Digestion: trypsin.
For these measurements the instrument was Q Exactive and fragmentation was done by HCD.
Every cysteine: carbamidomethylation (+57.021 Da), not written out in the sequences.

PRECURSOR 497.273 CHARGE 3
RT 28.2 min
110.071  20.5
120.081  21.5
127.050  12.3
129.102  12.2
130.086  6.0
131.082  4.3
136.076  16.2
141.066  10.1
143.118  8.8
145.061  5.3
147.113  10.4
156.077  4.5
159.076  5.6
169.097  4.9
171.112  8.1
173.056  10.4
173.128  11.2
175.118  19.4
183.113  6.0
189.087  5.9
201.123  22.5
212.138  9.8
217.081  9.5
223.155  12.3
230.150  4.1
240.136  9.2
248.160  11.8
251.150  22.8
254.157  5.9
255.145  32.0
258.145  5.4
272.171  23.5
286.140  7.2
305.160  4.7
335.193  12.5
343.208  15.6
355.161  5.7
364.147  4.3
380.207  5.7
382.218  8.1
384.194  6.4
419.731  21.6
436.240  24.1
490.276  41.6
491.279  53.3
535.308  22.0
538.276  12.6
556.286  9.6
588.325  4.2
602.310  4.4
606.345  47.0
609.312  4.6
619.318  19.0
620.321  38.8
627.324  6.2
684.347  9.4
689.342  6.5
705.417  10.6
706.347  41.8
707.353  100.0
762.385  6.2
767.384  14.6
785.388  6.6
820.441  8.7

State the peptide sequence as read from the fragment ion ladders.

Charge 3+ and m/z 497.273 put the neutral mass of the precursor at 1488.797 Da.

y ions, from the C-terminus, starting at water plus a proton (19.018):
y1 147.113: +128.095 = K
y2 248.160: +101.047 = T
y3 335.193: +87.033 = S
y4 436.240: +101.047 = T
y5 535.308: +99.068 = V
y6 606.345: +71.037 = A
y7 705.417: +99.072 = V
Mass difference, last y ion to MH+: 784.39 = residues not identified by this step

Beginning at a proton (1.007), read the b ions from the N-terminus:
b2 251.150: +250.143 = perhaps H + L/I (order unknown)
b ion 556.286: +305.136 = residues not identified by this step
b ion 627.324: +71.038 = A
b ion 684.347: +57.023 = G
b ion 785.388: +101.041 = T

These steps get as far as (250.143 Da)(305.136 Da)AGTVAVTSTK, leaving the gaps open.

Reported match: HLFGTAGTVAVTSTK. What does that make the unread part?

Gap 250.143 -> HL (250.143)
Gap 305.136 -> FGT (305.138)
Calculated mass 1488.794 Da; observed 1488.797 Da.

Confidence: 0.99
Identified fragments: 110.071 (immonium H); 120.081 (immonium F); 129.102 (y1-H2O); 130.086 (y1-NH3); 147.113 (y1); 223.155 (a2); 230.150 (y2-H2O); 240.136 (int(GTV-H2O)); 248.160 (y2); 251.150 (b2); 258.145 (int(GTV)); 305.160 (b6-H2O(2+)); 335.193 (y3); 380.207 (b3-H2O); 384.194 (b8-H2O(2+)); 436.240 (y4); 535.308 (y5); 538.276 (b5-H2O); 556.286 (b5); 606.345 (y6); 609.312 (b6-H2O); 627.324 (b6); 684.347 (b7); 705.417 (y7); 767.384 (b8-H2O); 785.388 (b8)